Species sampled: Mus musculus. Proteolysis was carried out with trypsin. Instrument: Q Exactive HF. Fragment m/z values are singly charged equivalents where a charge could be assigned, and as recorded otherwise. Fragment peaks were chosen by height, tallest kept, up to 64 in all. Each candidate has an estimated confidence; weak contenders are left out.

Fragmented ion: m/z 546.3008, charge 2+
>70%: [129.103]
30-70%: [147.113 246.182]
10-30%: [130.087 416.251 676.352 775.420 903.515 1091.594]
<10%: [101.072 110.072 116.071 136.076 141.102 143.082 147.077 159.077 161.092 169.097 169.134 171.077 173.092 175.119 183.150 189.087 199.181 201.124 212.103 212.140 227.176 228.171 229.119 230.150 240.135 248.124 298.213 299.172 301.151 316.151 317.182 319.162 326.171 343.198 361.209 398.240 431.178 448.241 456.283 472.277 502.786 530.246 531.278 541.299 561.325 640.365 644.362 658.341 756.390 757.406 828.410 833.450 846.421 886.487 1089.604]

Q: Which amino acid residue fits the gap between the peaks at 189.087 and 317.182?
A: A residue mass of 128.095, that of lysine (K), matches the observed gap of 128.095.

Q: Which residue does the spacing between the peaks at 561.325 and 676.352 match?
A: Peak-to-peak difference 115.027; matches aspartate (D), residue mass 115.027.

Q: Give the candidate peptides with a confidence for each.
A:
1. STKVDISDVK (99%)

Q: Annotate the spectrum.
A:
129.10 y1-H2O
130.09 y1-NH3
147.11 y1
161.09 a2
171.08 b2-H2O
189.09 b2
201.12 int IS
212.14 int TK-H2O
228.17 y2-H2O
229.12 int DI
230.15 int TK
246.18 y2
299.17 b3-H2O
316.15 int DIS
317.18 b3
343.20 y3-H2O
361.21 y3
398.24 b4-H2O
416.25 b4
431.18 int DISD
448.24 y4
456.28 int KVDI
502.79 y9++
531.28 b5
561.33 y5
644.36 b6
658.34 y6-H2O
676.35 y6
757.41 y7-H2O
775.42 y7
828.41 b8-H2O
846.42 b8
886.49 y8-NH3
903.52 y8
1091.59 p

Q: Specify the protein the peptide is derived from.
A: Large ribosomal subunit protein eL6 (Rpl6, P47911), residues 206 to 215.

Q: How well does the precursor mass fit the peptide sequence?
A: Referenced to the computed m/z of 546.3008, the error is 0.0 ppm.